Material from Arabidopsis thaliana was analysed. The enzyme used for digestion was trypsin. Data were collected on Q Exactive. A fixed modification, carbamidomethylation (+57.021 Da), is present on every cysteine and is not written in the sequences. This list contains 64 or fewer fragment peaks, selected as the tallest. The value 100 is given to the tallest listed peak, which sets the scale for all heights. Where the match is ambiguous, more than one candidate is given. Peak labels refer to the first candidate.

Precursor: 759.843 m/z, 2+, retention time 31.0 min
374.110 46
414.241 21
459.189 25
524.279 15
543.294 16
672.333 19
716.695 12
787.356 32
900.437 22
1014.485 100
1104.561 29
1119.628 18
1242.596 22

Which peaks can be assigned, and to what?
1014.485 -> y9 | 787.356 -> y7 | 900.437 -> y8 | 1242.596 -> y11 | 414.241 -> y4 | 672.333 -> y6 | 543.294 -> y5

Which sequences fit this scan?
  EM[Oxidation]DINLDEEAAPR (near certain)

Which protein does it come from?
Transcription elongation factor SPT6 homolog (SPT6, A8MS85), residues 705 to 717; the same sequence is also encoded elsewhere (other genes: 4).

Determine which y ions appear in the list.
y4, y5, y6, y7, y8, y9 and y11.

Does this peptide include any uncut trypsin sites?
There are none.

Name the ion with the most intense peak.
The peak at m/z 1014.485 comes from y9, that is, the last 9 residues (NLDEEAAPR), charge 1+.